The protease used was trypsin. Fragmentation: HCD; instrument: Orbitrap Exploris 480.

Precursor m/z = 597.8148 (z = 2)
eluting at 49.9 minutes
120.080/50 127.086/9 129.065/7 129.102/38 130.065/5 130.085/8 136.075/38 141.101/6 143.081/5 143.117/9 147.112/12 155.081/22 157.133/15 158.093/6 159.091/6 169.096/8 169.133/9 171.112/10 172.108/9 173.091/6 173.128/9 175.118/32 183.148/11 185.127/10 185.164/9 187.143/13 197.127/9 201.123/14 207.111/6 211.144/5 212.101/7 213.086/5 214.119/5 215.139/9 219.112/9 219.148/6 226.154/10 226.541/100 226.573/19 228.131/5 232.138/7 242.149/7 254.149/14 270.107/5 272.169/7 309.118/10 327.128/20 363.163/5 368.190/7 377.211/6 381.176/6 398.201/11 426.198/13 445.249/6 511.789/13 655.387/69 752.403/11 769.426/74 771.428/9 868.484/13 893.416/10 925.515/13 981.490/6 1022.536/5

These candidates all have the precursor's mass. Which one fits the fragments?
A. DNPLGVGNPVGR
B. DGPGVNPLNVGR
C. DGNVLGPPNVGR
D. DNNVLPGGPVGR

Best fit: B

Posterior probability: 99%
Annotated peaks: 158.093 -> y1-NH3; 175.118 -> y1; 212.101 -> int GPG; 232.138 -> y2; 254.149 -> int PGV; 270.107 -> b3; 309.118 -> b4-H2O; 327.128 -> b4; 368.190 -> int PGVN; 398.201 -> a5; 426.198 -> b5; 445.249 -> y4; 511.789 -> y10 2+; 655.387 -> y6; 752.403 -> y7-NH3; 769.426 -> y7; 868.484 -> y8; 925.515 -> y9